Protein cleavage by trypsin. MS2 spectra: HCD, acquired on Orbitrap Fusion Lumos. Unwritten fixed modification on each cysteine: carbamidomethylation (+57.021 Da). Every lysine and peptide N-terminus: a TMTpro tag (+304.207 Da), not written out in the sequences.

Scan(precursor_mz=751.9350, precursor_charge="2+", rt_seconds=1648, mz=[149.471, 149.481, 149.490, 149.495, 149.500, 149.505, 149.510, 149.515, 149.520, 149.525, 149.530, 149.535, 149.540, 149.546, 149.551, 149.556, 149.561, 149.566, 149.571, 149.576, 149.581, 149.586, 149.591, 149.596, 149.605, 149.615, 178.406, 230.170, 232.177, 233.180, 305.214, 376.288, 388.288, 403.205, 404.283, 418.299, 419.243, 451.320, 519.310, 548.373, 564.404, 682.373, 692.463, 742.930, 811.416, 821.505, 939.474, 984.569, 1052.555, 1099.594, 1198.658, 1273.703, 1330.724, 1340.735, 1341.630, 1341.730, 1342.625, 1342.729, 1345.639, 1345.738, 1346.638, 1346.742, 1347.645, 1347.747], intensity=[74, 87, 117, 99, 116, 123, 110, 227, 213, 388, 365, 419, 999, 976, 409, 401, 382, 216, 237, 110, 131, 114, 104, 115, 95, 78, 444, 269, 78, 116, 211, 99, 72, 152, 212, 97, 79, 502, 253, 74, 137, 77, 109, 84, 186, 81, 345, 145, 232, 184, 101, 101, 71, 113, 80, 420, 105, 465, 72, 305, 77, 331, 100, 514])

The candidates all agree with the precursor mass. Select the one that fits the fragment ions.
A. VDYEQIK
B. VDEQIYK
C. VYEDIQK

Answer: A, VDYEQIK.

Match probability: 90%
Peak identities: 451.32 y1, 564.40 y2, 692.46 y3, 821.51 y4, 984.57 y5, 1099.59 y6, 404.28 b1, 519.31 b2, 682.37 b3, 811.42 b4, 939.47 b5, 1052.56 b6, 376.29 a1, 742.93 p-H2O^2, 305.21 whole tag